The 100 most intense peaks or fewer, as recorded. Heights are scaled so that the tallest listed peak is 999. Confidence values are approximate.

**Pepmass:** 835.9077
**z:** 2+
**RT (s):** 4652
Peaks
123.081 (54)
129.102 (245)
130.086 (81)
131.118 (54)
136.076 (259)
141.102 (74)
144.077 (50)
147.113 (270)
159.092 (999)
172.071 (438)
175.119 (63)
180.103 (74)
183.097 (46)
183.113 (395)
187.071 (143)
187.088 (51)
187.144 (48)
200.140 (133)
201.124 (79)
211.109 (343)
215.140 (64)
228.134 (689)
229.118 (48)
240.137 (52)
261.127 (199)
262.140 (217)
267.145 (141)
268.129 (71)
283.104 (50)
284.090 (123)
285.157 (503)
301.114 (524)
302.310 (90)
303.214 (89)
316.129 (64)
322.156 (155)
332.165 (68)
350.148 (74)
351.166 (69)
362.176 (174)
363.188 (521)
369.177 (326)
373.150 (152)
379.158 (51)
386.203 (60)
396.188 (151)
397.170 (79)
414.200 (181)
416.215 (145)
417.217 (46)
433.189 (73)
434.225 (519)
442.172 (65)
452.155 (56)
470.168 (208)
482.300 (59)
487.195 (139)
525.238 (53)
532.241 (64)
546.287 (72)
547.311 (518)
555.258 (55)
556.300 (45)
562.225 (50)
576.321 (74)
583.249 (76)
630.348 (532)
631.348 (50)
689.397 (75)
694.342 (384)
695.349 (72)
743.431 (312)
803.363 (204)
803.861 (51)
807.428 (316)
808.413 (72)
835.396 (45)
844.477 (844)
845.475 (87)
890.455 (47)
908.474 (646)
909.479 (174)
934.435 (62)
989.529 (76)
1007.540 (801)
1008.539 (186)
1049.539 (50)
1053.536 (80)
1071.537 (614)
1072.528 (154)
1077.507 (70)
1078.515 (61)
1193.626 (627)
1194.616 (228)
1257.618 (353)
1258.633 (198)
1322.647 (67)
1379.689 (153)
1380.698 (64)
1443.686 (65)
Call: INGEWYTIM[+15.9949]LATDK
Confidence: confident, 99%
Elemental formula: C75H115N17O24S | Calculated monoisotopic mass: 1669.8022 Da | Precursor mass error: -0.8 ppm | Intensity explained: 80% | Cleavages seen: 12 of 13 | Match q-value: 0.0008 | Taxon: Mus musculus | Measured neutral mass: 1669.801 Da | Residues whose order the peaks leave open: I1-N2
Fragment assignments: 147.11 -> y(1), 262.14 -> y(2), 363.19 -> y(3), 434.23 -> y(4), 547.31 -> y(5), 694.34 -> y(6), 807.43 -> y(7), 908.47 -> y(8), 1071.54 -> y(9), 1257.62 -> y(10), 1443.69 -> y(12), 228.13 -> b(2), 285.16 -> b(3), 414.20 -> b(4), 129.10 -> y(1)-H2O, 130.09 -> y(1)-NH3, 416.22 -> y(4)-H2O, 630.35 -> y(6)-CH4SO, 743.43 -> y(7)-CH4SO, 844.48 -> y(8)-CH4SO, 1007.54 -> y(9)-CH4SO, 1053.54 -> y(9)-H2O, 1193.63 -> y(10)-CH4SO, 1379.69 -> y(12)-CH4SO, 211.11 -> b(2)-NH3, 267.15 -> b(3)-H2O, 268.13 -> b(3)-NH3, 396.19 -> b(4)-H2O, 397.17 -> b(4)-NH3, 583.25 -> b(5)-NH3, 200.14 -> a(2), 386.20 -> a(4), 144.08 -> internal NG-CO, 172.07 -> internal NG, 187.07 -> internal GE, 187.14 -> internal TI-CO, 215.14 -> internal TI, 261.13 -> internal IM[+15.9949], 283.10 -> internal NGE-H2O, 301.11 -> internal NGE, 316.13 -> internal EW, 322.16 -> internal WY-CO, 332.17 -> internal M[+15.9949]LA, 350.15 -> internal WY, 362.18 -> internal TIM[+15.9949], 373.15 -> internal GEW, 487.20 -> internal NGEW, 525.24 -> internal YTIM[+15.9949], 136.08 -> imm Y, 159.09 -> imm W, 417.22 -> y(4)-H2O iso1, 631.35 -> y(6)-CH4SO iso1, 695.35 -> y(6) iso1, 845.48 -> y(8)-CH4SO iso1, 909.48 -> y(8) iso1, 1008.54 -> y(9)-CH4SO iso1, 1258.63 -> y(10) iso1, 1380.70 -> y(12)-CH4SO iso1

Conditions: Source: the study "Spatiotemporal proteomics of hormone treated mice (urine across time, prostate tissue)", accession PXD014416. Species of origin: Mus musculus. Recorded for this sample: material: urine; treatment: untreated (before hormone pellet); time: 0 weeks. Peptides were generated by digestion with trypsin. Instrument: Q Exactive, HCD.